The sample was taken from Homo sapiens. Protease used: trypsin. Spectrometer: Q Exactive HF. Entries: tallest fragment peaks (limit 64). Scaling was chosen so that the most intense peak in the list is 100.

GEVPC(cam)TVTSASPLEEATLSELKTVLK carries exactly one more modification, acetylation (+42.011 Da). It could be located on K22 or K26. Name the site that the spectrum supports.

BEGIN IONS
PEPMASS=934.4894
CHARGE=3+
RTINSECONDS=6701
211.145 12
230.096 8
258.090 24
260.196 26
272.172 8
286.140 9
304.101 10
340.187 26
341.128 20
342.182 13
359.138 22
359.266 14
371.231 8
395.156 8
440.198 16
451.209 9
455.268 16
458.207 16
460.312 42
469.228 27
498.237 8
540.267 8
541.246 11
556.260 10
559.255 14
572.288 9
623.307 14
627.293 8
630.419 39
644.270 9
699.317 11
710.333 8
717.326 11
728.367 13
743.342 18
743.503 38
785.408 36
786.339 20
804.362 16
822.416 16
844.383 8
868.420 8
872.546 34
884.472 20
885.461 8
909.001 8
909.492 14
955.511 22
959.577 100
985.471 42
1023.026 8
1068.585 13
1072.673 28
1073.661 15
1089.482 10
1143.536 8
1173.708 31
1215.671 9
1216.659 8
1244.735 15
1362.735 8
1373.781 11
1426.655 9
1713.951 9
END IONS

So it is K22: GEVPC(cam)TVTSASPLEEATLSELK(ac)TVLK. Judged by y2+ at 260.196, y3+ at 359.266 and y4+ at 460.312, the fit is to K22 and not to K26.

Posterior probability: 99%
Assigned peaks: y2+ (260.196) | b3+ (286.140) | internal PLE (340.187) | internal PC(cam)T-H2O (341.128) | internal PC(cam)T (359.138) | y3+ (359.266) | internal K(ac)TV (371.231) | internal VPC(cam)T (458.207) | y4+ (460.312) | internal PLEE (469.228) | internal PLEEA (540.267) | internal PC(cam)TVT (559.255) | y5+ (630.419) | b6+ (644.270) | b7+ (743.342) | y6+ (743.503) | b8+ (844.383) | y7+ (872.546) | y8+ (959.577) | y9+ (1072.673) | b11+ (1089.482) | y10+ (1173.708) | y11+ (1244.735) | y12+ (1373.781)